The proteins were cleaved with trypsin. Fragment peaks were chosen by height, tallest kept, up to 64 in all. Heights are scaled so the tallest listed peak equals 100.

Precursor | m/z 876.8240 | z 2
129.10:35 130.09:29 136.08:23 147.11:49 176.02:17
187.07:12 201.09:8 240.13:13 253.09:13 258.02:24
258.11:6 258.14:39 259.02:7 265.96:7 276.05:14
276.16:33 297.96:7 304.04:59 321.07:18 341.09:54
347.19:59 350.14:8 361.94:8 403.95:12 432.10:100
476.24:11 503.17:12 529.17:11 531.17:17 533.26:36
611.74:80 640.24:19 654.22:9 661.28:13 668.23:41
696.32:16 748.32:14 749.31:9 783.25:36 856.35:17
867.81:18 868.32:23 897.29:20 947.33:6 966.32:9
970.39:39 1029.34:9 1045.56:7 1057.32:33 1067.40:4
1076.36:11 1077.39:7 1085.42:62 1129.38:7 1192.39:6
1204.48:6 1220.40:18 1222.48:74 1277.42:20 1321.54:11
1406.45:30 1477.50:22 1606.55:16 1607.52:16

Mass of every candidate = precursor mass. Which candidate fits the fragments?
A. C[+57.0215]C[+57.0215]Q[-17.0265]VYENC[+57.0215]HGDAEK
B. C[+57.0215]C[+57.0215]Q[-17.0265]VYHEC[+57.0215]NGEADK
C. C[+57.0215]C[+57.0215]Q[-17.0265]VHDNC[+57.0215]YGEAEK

C (C[+57.0215]C[+57.0215]Q[-17.0265]VHDNC[+57.0215]YGEAEK).

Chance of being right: 90%
Peak identities:
129.10,y1-18
130.09,y1-17
136.08,Imm-Y
147.11,y1
187.07,internal GE
201.09,internal EA
253.09,internal HD
258.11,internal GEA
258.14,y2-18
276.16,y2
321.07,b2
347.19,y3
350.14,internal YGE
432.10,b3
476.24,y4
529.17,b8^2
531.17,b4
533.26,y5
611.74,y10^2
640.24,a5
661.28,y11^2
668.23,b5
696.32,y6
783.25,b6
856.35,y7
867.81,prec-18^2
868.32,prec-17^2
897.29,b7
970.39,y8
1029.34,a8
1057.32,b8
1067.40,y9-18
1085.42,y9
1192.39,a9
1204.48,y10-18
1220.40,b9
1222.48,y10
1277.42,b10
1321.54,y11
1406.45,b11
1477.50,b12